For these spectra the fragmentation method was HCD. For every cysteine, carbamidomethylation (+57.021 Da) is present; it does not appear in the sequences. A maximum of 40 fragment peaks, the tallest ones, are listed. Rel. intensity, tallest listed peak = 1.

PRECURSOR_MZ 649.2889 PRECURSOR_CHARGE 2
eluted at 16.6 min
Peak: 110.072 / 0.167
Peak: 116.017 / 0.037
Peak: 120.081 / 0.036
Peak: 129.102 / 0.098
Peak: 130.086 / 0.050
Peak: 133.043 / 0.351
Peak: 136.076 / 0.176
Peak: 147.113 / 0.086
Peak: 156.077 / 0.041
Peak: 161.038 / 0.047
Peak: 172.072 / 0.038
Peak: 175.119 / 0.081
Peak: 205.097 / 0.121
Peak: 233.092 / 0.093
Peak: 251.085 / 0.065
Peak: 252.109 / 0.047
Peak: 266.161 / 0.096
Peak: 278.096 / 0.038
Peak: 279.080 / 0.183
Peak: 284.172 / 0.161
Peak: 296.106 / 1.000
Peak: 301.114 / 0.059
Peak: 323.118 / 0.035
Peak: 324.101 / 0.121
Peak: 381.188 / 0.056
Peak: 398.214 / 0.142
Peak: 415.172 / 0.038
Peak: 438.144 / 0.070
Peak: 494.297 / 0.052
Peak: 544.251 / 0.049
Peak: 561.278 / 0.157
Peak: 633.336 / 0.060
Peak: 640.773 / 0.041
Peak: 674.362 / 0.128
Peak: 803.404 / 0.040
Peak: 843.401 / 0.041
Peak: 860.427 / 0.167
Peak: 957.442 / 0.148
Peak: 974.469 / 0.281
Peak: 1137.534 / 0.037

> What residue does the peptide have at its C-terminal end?
Lysine (K)

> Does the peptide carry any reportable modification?
No, none.

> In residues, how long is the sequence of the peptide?
Number of residues: 10.

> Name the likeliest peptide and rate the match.
CYNGEIYNHK - 90%

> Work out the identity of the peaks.
147.113 is y1; 284.172 is y2; 398.214 is y3; 561.278 is y4; 674.362 is y5; 803.404 is y6; 860.427 is y7; 974.469 is y8; 1137.534 is y9; 324.101 is b2; 438.144 is b3; 129.102 is y1-H2O; 130.086 is y1-NH3; 266.161 is y2-H2O; 381.188 is y3-NH3; 544.251 is y4-NH3; 843.401 is y7-NH3; 957.442 is y8-NH3; 133.043 is a1; 296.106 is a2; 640.773 is parent-NH3++; 172.072 is int(NG); 252.109 is int(NH); 301.114 is int(NGE); 415.172 is int(YNH); 110.072 is imm H; 136.076 is imm Y

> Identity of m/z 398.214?
Ion: y3. m/z: 398.214. Corresponds to the last 3 residues (NHK), charge 1+.

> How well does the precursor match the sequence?
Error in ppm: +5.8 (calculated m/z 649.2851).

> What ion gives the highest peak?
You are looking at a2 at m/z 296.106, which corresponds to the first 2 residues (CY), charge 1+, minus CO.